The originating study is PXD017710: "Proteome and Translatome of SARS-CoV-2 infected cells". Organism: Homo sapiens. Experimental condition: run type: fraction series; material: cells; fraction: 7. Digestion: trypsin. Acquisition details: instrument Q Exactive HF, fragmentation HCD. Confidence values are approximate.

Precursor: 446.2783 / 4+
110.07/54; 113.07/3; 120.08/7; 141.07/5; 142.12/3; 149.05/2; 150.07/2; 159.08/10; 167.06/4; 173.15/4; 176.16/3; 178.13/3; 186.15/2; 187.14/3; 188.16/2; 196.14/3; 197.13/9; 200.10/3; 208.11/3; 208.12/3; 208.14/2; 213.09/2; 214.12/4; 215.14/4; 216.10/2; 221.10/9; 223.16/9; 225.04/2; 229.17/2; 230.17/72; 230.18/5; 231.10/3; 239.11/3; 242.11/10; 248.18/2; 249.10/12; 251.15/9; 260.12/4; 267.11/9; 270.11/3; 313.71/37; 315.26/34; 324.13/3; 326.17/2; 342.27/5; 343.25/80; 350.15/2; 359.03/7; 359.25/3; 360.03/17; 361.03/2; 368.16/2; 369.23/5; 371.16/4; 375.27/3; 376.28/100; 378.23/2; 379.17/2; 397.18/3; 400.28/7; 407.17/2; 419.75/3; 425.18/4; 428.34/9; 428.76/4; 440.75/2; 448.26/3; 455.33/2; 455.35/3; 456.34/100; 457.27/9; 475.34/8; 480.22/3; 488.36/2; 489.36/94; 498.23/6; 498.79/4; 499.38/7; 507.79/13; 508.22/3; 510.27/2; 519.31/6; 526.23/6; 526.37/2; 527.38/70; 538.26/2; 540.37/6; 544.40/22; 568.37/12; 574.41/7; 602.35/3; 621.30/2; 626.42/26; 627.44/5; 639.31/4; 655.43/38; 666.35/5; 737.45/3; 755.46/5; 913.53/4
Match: [+229.1629]-ILAQITGTEHLK[+229.1629]
Conf.: secure, 99%
Runners-up: nothing close
Error: +1.4 ppm
Share of listed intensity explained: 79%
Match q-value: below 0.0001
Protein's organism: Homo sapiens
Neutral mass: 1781.084 Da
Ion assignments:
ion	m/z
y1	376.28
y2	489.36
y3	626.42
y3²⁺	313.71
y4	755.46
y4²⁺	378.23
y5²⁺	428.76
y6	913.53
y6²⁺	457.27
y7²⁺	507.79
b1	343.25
b2	456.34
b3	527.38
b4	655.43
y1-NH3	359.25
y4-H2O	737.45
y4-H2O²⁺	369.23
y5-H2O²⁺	419.75
y6-H2O²⁺	448.26
y7-H2O²⁺	498.79
a1	315.26
a2	428.34
a3	499.38
a4	627.44
int. TG-H2O	141.07
int. TG	159.08
int. IT-CO	187.14
int. IT-H2O	197.13
int. AQ	200.10
int. TE-H2O	213.09
int. IT	215.14
int. HL-CO	223.16
int. TE	231.10
int. EH-CO	239.11
int. TGT-H2O	242.11
int. EH-H2O	249.10
int. HL	251.15
int. TGT	260.12
int. EH	267.11
int. TEH-H2O	350.15
int. TEH	368.16
int. GTEH	425.18
immonium H	110.07
intact tag	230.17